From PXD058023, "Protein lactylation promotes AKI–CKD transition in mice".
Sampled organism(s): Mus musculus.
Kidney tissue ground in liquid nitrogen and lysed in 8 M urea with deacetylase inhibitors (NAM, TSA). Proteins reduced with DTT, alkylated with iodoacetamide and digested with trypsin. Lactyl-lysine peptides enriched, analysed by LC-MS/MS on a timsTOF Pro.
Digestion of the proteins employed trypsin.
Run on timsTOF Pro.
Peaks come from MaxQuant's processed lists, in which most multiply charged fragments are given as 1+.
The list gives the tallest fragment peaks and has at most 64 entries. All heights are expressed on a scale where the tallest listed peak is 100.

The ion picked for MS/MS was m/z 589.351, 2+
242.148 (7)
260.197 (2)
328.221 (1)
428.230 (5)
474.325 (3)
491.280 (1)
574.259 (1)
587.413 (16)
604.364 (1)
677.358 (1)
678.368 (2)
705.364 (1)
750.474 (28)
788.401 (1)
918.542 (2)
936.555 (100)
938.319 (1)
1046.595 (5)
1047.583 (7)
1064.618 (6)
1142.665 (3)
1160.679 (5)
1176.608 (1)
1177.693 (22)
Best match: LQWYLK[+86.0368]LK
Reliability: 90%
Alternative assignments: none in contention
Mods: hydroxyisobutyrylation on K6
Chemical formula: C59H92N12O13
Calculated mass: 1176.6907 Da
Explained intensity: 89%
Backbone bonds with an ion: 6 of 7
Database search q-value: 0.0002
Protein: Carnitine O-palmitoyltransferase 1, liver isoform (Cpt1a, P97742)
Taxon: Mus musculus
Stretches of unproven order: L7-K8
Peak identities: 936.555 = y6 | 750.474 = y5 | 1177.693 = precursor | 587.413 = y4 | 242.148 = b2 | 1047.583 = y7-NH3 | 1064.618 = y7 | 428.230 = b3 | 474.325 = y3 | 260.197 = y2 | 328.221 = internal LK[+86.0368] | 574.259 = b4-NH3